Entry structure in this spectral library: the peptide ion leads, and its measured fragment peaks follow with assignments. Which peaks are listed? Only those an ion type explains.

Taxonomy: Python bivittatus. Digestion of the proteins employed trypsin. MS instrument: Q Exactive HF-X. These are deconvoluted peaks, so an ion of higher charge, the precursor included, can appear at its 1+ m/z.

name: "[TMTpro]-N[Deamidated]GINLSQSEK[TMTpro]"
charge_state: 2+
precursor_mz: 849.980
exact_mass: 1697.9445
mass_to_charge: [305.214, 420.241, 451.320, 477.263, 562.352, 580.362, 590.347, 667.394, 704.390, 789.479, 795.453, 817.474, 840.975, 882.485, 904.505, 995.569, 1032.564, 1109.612, 1119.587, 1248.638, 1262.693, 1279.717, 1698.954]
intensity: [8.8, 50.8, 15.5, 3.9, 3.5, 5.5, 5.0, 12.1, 8.0, 3.0, 5.0, 7.7, 3.2, 11.7, 4.0, 4.5, 4.6, 5.9, 5.8, 4.3, 2.1, 25.3, 100.0]
annotation: ["tag ion", "b1", "y1", "b2", "a3", "y2", "b3", "y3", "b4", "a5", "y4", "b5", "precursor-H2O++", "y5", "b6", "y6", "b7", "y7", "b8", "b9", "y9-NH3", "y9", "precursor"]
How sure: 0.99

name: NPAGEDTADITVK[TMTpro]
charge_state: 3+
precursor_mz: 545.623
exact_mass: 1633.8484
mass_to_charge: [173.129, 184.108, 187.071, 195.077, 201.123, 212.103, 265.129, 266.114, 283.140, 305.215, 323.135, 340.162, 403.146, 451.320, 452.178, 469.204, 470.188, 550.389, 584.231, 651.436, 667.268, 685.279, 738.306, 739.288, 756.317, 853.331, 871.343]
intensity: [17.9, 3.4, 4.4, 4.8, 10.7, 14.0, 4.7, 6.8, 7.2, 6.7, 3.8, 3.6, 3.8, 100.0, 3.3, 5.4, 5.8, 40.7, 5.9, 24.8, 4.6, 8.5, 4.8, 3.2, 3.5, 3.1, 25.3]
annotation: ["int TV-CO", "a2", "int GE", "b2-NH3", "int TV", "b2", "b3-H2O", "b3-NH3", "b3", "tag ion", "b4-NH3", "b4", "int GEDT", "y1", "b5-NH3", "b5", "int PAGED", "y2", "b6", "y3", "b7-H2O", "b7", "b8-H2O", "b8-NH3", "b8", "b9-H2O", "b9"]
How sure: 0.99

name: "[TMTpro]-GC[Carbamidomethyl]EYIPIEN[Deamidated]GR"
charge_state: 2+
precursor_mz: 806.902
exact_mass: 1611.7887
mass_to_charge: [112.087, 136.076, 158.092, 175.119, 183.149, 211.144, 215.114, 232.140, 305.214, 329.156, 330.140, 347.167, 362.236, 476.211, 522.266, 623.314, 651.309, 669.320, 686.346, 786.378, 814.372, 899.461, 927.456, 962.494, 1381.662, 1612.796]
intensity: [2.4, 2.7, 4.6, 9.6, 3.3, 2.4, 5.0, 100.0, 6.0, 4.9, 3.6, 23.2, 3.6, 2.7, 3.0, 2.5, 12.2, 3.9, 14.1, 8.0, 30.9, 6.6, 28.3, 5.0, 5.8, 52.5]
annotation: ["immonium R-NH3", "immonium Y", "y1-NH3", "y1", "int IP-CO", "int IP", "y2-NH3", "y2", "tag ion", "y3-H2O", "y3-NH3", "y3", "b1", "y4", "b2", "a3", "b3", "y6-NH3", "y6", "a4", "b4", "a5", "b5", "y8", "b9", "precursor"]
How sure: 0.99